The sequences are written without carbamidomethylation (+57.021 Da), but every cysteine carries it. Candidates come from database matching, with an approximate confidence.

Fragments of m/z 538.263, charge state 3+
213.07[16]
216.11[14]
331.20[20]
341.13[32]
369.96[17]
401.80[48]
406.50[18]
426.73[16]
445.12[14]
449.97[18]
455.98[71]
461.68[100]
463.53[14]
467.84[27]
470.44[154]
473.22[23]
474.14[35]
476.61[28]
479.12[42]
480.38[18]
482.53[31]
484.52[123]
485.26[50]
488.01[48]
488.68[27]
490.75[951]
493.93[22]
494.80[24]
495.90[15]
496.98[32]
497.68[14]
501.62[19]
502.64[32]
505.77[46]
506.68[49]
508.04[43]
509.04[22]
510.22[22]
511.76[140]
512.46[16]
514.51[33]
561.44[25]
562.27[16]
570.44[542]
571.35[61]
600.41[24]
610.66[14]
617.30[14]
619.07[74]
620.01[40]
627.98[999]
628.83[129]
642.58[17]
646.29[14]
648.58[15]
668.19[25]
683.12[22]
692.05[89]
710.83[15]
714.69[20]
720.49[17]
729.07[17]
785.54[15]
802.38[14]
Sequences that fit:
- [+27.9949]-DSKDSLHANTANRR (toss-up)
- DS[+27.9949]KDSLHANTANRR (toss-up)
Positional isomers that this scan does not fully resolve.
Matched peaks for the first candidate: y7++ 401.80, y8++ 470.44, y10++ 570.44, y11++ 627.98, y12++ 692.05, y13+++ 490.75, b4 474.14, b3-H2O 341.13

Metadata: Organisms in this study: Mus musculus and Rattus norvegicus. Recorded for this sample: method: Orbitrap Elite, nanoLC-MS/MS, CID top-10, positive; genotype: wild type; treatment: affinity purification with anti-GluA1-4 antibody mix. Proteins were proteolysed with trypsin. How were the ions fragmented? By CID. The fragment scans are low resolution (about ±0.5 m/z).